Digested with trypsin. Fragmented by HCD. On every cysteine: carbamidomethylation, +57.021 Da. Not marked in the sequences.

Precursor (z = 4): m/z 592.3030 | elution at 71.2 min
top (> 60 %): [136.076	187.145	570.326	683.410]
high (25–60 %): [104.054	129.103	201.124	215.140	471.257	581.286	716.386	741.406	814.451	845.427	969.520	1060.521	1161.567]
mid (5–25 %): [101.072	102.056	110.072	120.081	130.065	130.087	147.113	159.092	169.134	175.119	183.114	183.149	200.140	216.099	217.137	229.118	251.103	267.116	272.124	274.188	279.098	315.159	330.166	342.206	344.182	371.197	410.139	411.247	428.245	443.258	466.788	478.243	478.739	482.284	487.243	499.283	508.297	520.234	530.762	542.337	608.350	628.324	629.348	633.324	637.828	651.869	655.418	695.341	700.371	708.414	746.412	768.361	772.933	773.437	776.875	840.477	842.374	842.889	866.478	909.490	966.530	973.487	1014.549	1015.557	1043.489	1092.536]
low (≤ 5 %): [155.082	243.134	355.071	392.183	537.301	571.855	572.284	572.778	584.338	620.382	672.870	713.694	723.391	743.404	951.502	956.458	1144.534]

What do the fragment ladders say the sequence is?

Precursor m/z 592.3030 at 4+ works out to 2365.183 Da neutral mass.

y ions: C-terminus first, starting mass water plus a proton (19.018):
y1 175.119: +156.101 = R
y2 274.188: +99.069 = V
y3 411.247: +137.059 = H
y4 482.284: +71.037 = A
y5 629.348: +147.064 = F
y6 716.386: +87.038 = S
y7 845.427: +129.041 = E
y8 973.487: +128.060 = Q
y9 1060.521: +87.034 = S
y10 1161.567: +101.046 = T
Mass difference, last y ion to MH+: 1204.62 = a gap, left open

b ladder, starting at 1.007 for a proton, read from the N-terminus:
b2 200.140: +199.133 = a gap that fits A + K (order open)
b(n) 471.257: +271.117 = a gap that fits D + R (order open)
b(n) 570.326: +99.069 = V
b(n) 683.410: +113.084 = L/I
b(n) 814.451: +131.041 = M
b(n) 1092.536: +278.085 = a gap that fits D + Y, or M + M(+15.99) (order open)

b 1092.536 plus y 1161.567 differs from the neutral mass plus two protons by 113.09 = L/I

Result: <gap 199.133><gap 271.117>VLM<gap 278.085>LTSQESFAHVR, incomplete where a mass is shown. I and L are not distinguished.

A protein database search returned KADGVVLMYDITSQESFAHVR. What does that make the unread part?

- KA: calculated 199.132, observed 199.133
- DGV: calculated 271.117, observed 271.117
- YD: calculated 278.090, observed 278.085
The whole peptide comes to 2365.174 Da, against 2365.183 measured.

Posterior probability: 99%
Assigned peaks:
* 175.119 = y1
* 274.188 = y2
* 411.247 = y3
* 482.284 = y4
* 629.348 = y5
* 716.386 = y6
* 845.427 = y7
* 973.487 = y8
* 487.243 = y8^2+
* 1060.521 = y9
* 530.762 = y9^2+
* 1161.567 = y10
* 581.286 = y10^2+
* 637.828 = y11^2+
* 695.341 = y12^2+
* 776.875 = y13^2+
* 200.140 = b2
* 471.257 = b5
* 570.326 = b6
* 683.410 = b7
* 342.206 = b7^2+
* 814.451 = b8
* 1092.536 = b10
* 956.458 = y8-NH3
* 478.243 = y8-H2O^2+
* 478.739 = y8-NH3^2+
* 1043.489 = y9-NH3
* 1144.534 = y10-NH3
* 572.284 = y10-H2O^2+
* 572.778 = y10-NH3^2+
* 768.361 = y13-NH3^2+
* 183.114 = b2-NH3
* 443.258 = a5
* 655.418 = a7
* 187.145 = int(IT-CO)
* 201.124 = int(DI-CO)
* 215.140 = int(IT)
* 216.099 = int(SQ)
* 229.118 = int(DI)
* 251.103 = int(YD-CO)
* 272.124 = int(DGV)
* 279.098 = int(YD)
* 330.166 = int(DIT)
* 392.183 = int(YDI)
* 410.139 = int(MYD)
* 101.072 = immonium Q
* 102.056 = immonium E
* 104.054 = immonium M
* 110.072 = immonium H
* 120.081 = immonium F
* 136.076 = immonium Y